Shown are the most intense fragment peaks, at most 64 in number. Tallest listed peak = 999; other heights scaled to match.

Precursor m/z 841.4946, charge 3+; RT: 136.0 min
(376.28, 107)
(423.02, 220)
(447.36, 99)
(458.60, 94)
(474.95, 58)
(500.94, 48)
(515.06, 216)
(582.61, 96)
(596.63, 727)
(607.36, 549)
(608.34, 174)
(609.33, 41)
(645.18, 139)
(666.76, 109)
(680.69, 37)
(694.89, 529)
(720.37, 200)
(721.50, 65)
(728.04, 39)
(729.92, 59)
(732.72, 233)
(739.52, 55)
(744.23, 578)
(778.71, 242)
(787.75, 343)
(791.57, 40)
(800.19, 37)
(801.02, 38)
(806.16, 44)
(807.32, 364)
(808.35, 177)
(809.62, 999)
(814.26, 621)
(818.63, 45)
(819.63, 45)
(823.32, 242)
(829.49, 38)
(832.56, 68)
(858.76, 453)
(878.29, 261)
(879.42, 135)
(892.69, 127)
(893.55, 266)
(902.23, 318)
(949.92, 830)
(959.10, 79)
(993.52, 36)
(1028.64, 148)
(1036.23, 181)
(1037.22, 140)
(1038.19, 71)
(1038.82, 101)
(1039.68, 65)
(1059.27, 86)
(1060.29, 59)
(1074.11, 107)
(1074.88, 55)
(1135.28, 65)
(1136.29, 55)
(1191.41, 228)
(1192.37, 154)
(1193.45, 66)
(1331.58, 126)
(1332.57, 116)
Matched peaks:
376.28,y1
447.36,y2
607.36,y3
720.37,y4
807.32,y5
878.29,y6
1331.58,y11
666.76,y11 2+
423.02,b4 2+
458.60,b5 2+
1028.64,b6
515.06,b6 2+
1191.41,b7
596.63,b7 2+
645.18,b8 2+
694.89,b9 2+
744.23,b10 2+
787.75,b11 2+
823.32,b12 2+
858.76,b13 2+
902.23,b14 2+
1038.82,b16 2+
1074.11,b17 2+
608.34,y3 isotope
721.50,y4 isotope
808.35,y5 isotope
879.42,y6 isotope
1192.37,b7 isotope
1332.57,y11 isotope
Peptide candidates: {"(+229.16)-AK(+229.16)ADALYPVVSAASIC(+57.02)AK(+229.16)": "99%"}
PTMs: a TMT 6/10/11-plex tag on the N-terminus, a TMT 6/10/11-plex tag on K2, carbamidomethylation on C16 and a TMT 6/10/11-plex tag on K18 | Formula: C105[13C]12H195N24[15N]3O31S | Calculated mass: 2521.4547 Da | Precursor error: +2.9 ppm | Intensity explained: 58% | Backbone bonds with an ion: 14 of 17 | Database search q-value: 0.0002 | Protein's organism: Homo sapiens | Observed mass: 2521.462 Da

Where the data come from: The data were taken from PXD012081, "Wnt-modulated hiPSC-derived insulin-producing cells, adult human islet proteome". The sample under study is from Homo sapiens. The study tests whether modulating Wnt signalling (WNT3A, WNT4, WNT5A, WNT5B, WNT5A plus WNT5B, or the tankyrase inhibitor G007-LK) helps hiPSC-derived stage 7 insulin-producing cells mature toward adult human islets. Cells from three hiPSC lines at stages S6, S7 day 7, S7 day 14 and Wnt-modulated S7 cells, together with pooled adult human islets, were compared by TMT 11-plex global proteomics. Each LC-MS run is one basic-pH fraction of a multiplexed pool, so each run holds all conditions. Recorded for this sample: run type: fraction series; material: hiPSC-derived pancreatic endocrine cells and adult pancreatic islets (mixed in TMT pool); extract: basic pH reversed-phase peptide fraction. The proteins underwent trypsin digestion. Recorded with CID fragmentation (instrument: Orbitrap Fusion). Fragment tolerance: 0.5 m/z.